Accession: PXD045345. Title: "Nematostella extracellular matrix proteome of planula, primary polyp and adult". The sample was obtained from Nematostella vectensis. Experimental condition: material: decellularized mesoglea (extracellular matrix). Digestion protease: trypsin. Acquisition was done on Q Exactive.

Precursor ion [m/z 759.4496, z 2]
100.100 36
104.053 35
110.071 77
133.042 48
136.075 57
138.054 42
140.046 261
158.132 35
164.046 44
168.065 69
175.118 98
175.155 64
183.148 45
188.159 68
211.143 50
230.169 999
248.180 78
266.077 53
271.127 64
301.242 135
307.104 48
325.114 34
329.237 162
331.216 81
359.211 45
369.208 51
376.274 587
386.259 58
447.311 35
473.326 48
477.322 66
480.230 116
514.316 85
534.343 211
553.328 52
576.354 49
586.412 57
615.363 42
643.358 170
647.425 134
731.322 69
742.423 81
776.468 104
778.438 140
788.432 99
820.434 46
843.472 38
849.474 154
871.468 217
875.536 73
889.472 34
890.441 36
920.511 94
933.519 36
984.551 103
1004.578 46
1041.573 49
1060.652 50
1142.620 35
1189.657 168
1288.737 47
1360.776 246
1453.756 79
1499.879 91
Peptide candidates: {"(+229.16)-VGQEVEIGTK(+229.16)": "secure"}
PTMs: a TMT 6/10/11-plex tag on the N-terminus and a TMT 6/10/11-plex tag on K10 | Formula: C61[13C]8H118N14[15N]2O21 | Theoretical neutral mass: 1516.8867 Da | Explained intensity: 54% | Taxon: Nematostella vectensis | Measured neutral mass: 1516.885 Da | Stretches of unproven order: none
Peak annotations:
* 376.274 = y1 +K(+229.16)
* 477.322 = y2 +T
* 534.343 = y3 +G
* 647.425 = y4 +I
* 776.468 = y5 +E
* 875.536 = y6 +V
* 1004.578 = y7 +E
* 1189.657 = y9 +GQ
* 329.237 = b1 +(+229.16)-V
* 386.259 = b2 +G
* 514.316 = b3 +Q
* 643.358 = b4 +E
* 742.423 = b5 +V
* 871.468 = b6 +E
* 984.551 = b7 +I
* 1041.573 = b8 +G
* 1142.620 = b9 +T
* 301.242 = a1
* 615.363 = a4
* 843.472 = a6
* 230.169 = whole tag